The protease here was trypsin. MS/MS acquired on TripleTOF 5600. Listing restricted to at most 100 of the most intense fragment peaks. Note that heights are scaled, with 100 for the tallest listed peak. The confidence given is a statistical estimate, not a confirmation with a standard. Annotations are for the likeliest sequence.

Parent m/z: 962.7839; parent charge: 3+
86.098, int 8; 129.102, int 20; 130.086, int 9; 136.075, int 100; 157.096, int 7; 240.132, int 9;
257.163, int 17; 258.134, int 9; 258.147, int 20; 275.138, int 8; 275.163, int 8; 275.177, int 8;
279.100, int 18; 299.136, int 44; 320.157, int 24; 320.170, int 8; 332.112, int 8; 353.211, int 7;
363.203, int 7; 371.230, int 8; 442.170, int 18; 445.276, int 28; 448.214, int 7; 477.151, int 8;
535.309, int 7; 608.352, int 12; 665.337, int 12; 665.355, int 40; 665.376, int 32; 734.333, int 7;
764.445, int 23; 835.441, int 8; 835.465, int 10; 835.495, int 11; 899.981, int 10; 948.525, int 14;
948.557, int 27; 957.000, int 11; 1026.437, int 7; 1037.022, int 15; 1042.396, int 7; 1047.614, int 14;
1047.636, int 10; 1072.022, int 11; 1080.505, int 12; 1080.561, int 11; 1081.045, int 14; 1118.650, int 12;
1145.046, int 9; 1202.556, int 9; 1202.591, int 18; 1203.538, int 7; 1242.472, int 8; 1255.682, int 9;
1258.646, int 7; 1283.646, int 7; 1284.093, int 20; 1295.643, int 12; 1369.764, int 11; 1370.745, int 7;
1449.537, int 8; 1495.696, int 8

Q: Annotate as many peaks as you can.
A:
136.075	Imm-Y
665.355	y6
445.276	y4
948.557	y9
320.157	b3
764.445	y7
258.147	y2-NH3
129.102	a2
1284.093	y23^2
1037.022	y19^2
1047.614	y10
608.352	y5
1118.650	y11
957.000	y18^2
1072.022	y20-NH3^2
1369.764	y13
899.981	y17^2
835.465	y8
1202.556	y22^2
1145.046	y21^2
130.086	y1-NH3
86.098	Imm-L/I
371.230	y3-NH3
157.096	b2
1026.437	b18^2

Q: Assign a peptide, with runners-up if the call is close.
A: GVYYDESC(cam)NSDNLNHAVLAVGYGIQK (confident, 99%)

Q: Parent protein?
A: Cathepsin K (CTSK, P43235), residues 262 to 287.